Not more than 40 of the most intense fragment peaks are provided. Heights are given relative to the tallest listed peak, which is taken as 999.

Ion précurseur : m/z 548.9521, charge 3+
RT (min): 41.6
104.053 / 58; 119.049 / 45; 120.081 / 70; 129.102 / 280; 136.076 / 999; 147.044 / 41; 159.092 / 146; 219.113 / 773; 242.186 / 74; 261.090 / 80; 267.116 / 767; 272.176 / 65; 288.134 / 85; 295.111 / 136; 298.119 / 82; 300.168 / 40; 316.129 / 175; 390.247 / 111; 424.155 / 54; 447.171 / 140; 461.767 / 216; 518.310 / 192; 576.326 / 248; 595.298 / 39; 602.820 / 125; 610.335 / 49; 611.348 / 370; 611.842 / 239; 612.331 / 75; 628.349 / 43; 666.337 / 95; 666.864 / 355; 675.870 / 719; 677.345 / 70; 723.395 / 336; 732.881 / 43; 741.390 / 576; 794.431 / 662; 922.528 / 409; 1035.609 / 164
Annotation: 390.247 is y3 +SRK, 576.326 is y4 +W, 723.395 is y5 +F, 794.431 is y6 +A, 922.528 is y7 +K, 461.767 is y7++, 1035.609 is y8 +L, 518.310 is y8++, 611.348 is y9++ +W, 675.870 is y10++ +E, 741.390 is y11++ +M, 295.111 is b2 +YM, 424.155 is b3 +E, 129.102 is y1-H2O, 666.864 is y10-H2O++, 732.881 is y11-NH3++, 267.116 is a2, 219.113 is internal AF, 242.186 is internal LK, 261.090 is internal ME, 288.134 is internal EW-CO, 298.119 is internal EW-H2O, 316.129 is internal EW, 447.171 is internal MEW, 104.053 is immonium M, 120.081 is immonium F, 136.076 is immonium Y, 159.092 is immonium W
Sequence: YMEWLKAFWSRK
Confidence: confident, 99%
Precursor error: +3.8 ppm
Cleavages seen: 9 of 11
Measured neutral mass: 1643.834 Da
Order not fixed by the main ion series: S10-K12

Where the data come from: The material is from Akkermansia muciniphila ATCC BAA-835. Sample details: strain: MucT (ATCC BAA-835); material: cells; medium: basal medium; treatment: vehicle control; time: 21 h. Cleavage enzyme: trypsin. Acquisition: HCD on Orbitrap Exploris 480.